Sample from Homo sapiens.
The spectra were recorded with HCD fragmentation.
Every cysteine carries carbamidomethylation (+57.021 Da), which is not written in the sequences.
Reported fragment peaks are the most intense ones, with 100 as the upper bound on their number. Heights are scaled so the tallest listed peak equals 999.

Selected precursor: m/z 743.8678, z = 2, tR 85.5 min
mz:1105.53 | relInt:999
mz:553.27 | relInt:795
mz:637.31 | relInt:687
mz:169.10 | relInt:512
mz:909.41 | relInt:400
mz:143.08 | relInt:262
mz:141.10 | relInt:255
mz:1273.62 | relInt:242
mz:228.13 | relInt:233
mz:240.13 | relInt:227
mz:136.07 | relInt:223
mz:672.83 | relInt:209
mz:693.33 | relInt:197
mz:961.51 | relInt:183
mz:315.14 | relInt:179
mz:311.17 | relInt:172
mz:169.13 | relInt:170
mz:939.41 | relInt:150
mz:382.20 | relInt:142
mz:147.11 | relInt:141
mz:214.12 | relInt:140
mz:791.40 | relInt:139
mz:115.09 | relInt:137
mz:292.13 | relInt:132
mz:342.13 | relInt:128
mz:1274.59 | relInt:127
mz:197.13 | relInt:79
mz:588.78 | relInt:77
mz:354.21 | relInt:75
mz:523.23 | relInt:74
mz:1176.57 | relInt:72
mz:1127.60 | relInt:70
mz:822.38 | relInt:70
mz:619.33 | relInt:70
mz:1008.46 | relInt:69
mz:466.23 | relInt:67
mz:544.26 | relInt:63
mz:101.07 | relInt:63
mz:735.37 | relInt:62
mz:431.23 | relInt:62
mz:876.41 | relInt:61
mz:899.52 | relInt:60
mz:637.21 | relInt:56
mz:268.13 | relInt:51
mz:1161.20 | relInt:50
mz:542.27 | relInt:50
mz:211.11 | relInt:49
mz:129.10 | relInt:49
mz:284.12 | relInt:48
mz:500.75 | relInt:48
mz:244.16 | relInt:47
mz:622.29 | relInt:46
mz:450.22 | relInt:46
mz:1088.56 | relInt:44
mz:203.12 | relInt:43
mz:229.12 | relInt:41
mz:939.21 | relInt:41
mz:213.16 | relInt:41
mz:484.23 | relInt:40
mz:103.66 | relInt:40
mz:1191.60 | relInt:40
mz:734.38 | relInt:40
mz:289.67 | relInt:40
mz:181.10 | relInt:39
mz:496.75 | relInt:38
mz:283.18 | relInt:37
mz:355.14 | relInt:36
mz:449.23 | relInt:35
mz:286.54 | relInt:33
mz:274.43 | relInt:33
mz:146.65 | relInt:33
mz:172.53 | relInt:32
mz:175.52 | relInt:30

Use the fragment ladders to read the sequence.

From precursor m/z 743.8678 and charge 2+, the neutral mass comes to 1485.721 Da.

y series, reading in from the C-terminus, initial value water plus a proton (19.018):
y 523.23: +504.21 = an open gap
y 622.29: +99.06 = V
y 693.33: +71.04 = A
y 822.38: +129.05 = E
y 909.41: +87.03 = S
y 1105.53: +196.12 = possibly P + V (order not shown)
y 1176.57: +71.04 = A
y 1273.62: +97.05 = P
MH+ - last y ion: 213.11 = possibly G + R, or N + V (order not shown)

Take a proton (1.007) as the start and read the b series from the N-terminus:
b2 143.08: +142.07 = possibly A + A
b3 214.12: +71.04 = A
b4 311.17: +97.05 = P
b5 382.20: +71.03 = A

These singly charged ions give only part of the sequence: <gap 142.07>APA<gap 196.12>SEAV<gap 504.21>.

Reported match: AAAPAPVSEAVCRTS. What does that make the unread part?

142.07 Da is AA, whose residues add up to 142.074.
196.12 Da is PV, whose residues add up to 196.121.
504.21 Da is C[+57.0215]RTS, whose residues add up to 504.211.
The whole peptide comes to 1485.725 Da, against 1485.721 measured.

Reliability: high, 99%
Fragment ions:
* 115.09 = a2
* 141.10 = internal AP-CO
* 143.08 = b2
* 169.10 = internal AP
* 169.13 = internal PV-CO
* 197.13 = internal PV
* 214.12 = b3
* 240.13 = internal AAP
* 283.18 = a4
* 311.17 = b4
* 354.21 = a5
* 382.20 = b5
* 523.23 = y4
* 544.26 = y10-H2O++
* 553.27 = y10++
* 588.78 = y11++
* 622.29 = y5
* 637.31 = y12++
* 672.83 = y13++
* 693.33 = y6
* 822.38 = y7
* 909.41 = y8
* 1105.53 = y10
* 1176.57 = y11
* 1273.62 = y12